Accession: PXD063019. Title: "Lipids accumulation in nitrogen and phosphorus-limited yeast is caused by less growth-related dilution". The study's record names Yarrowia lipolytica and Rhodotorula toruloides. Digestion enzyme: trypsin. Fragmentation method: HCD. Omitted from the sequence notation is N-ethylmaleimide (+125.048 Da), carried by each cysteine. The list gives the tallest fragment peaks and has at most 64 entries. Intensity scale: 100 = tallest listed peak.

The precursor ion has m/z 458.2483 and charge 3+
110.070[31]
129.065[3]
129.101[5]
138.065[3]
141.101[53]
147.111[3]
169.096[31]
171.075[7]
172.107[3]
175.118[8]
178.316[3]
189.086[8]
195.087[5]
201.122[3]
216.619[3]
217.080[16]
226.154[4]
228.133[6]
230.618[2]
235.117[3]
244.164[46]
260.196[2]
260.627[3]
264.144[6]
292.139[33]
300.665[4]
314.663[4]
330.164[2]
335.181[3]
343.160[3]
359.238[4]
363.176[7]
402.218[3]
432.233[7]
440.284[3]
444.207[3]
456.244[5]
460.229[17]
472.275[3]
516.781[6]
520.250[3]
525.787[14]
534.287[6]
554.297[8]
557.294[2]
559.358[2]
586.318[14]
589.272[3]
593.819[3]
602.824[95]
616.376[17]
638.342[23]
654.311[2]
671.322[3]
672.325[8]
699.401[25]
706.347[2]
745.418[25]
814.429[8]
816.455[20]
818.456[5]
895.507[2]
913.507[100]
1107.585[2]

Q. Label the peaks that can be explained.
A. 175.118 y1 +R; 359.238 y3 +AI; 559.358 y5 +SL; 616.376 y6 +G; 745.418 y7 +E; 816.455 y8 +A; 913.507 y9 +P; 525.787 y10^2 +H; 1107.585 y11 +G; 554.297 y11^2; 602.824 y12^2 +P; 402.218 y12^3; 638.342 y13^2 +A; 169.096 b2 +PA; 460.229 b5 +PGH; 230.618 b5^2; 314.663 b7^2 +PA; 516.781 y10-18^2; 593.819 y12-18^2; 141.101 a2; 432.233 a5; 195.087 internal GH; 201.122 internal SL; 235.117 internal HP; 292.139 internal PGH; 363.176 internal APGH; 589.272 internal PGHPAE; 110.070 immonium H

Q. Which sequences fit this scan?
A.
1. PAPGHPAEGSLAIR (confident, 99%)